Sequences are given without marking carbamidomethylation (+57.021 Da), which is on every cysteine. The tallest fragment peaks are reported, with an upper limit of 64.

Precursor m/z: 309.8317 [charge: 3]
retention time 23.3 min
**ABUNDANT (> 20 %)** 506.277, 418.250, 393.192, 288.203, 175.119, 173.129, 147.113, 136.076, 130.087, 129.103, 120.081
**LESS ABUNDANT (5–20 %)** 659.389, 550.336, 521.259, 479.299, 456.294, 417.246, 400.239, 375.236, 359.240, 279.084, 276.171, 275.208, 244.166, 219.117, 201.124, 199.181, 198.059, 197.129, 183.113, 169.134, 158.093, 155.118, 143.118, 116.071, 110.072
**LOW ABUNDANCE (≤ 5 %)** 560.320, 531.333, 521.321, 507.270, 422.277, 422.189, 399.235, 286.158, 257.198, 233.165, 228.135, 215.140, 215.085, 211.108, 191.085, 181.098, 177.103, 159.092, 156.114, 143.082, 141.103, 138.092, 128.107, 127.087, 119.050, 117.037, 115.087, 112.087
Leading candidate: M(+15.99)MVAGFKK - 60% / MM(+15.99)VAGFKK - 40%
Source protein: Heterogeneous nuclear ribonucleoprotein U (Hnrnpu, Q8VEK3); Species: Mus musculus
Assigned peaks for the leading candidate: [(147.11, "y1"), (275.21, "y2"), (422.28, "y3"), (479.30, "y4"), (550.34, "y5"), (279.08, "b2"), (129.10, "y1-H2O"), (130.09, "y1-NH3"), (257.20, "y2-H2O"), (215.09, "b2-CH4SO"), (228.14, "internal VAG"), (120.08, "immonium F")]

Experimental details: Material from Mus musculus was analysed. The sample: strain: C57BL/6J; material: isolated lung alveolar type 2 cells; genotype: wild type (WT/CreERT). The protein sample was treated with trypsin for digestion. Mass spectrometer Q Exactive HF, fragmentation HCD.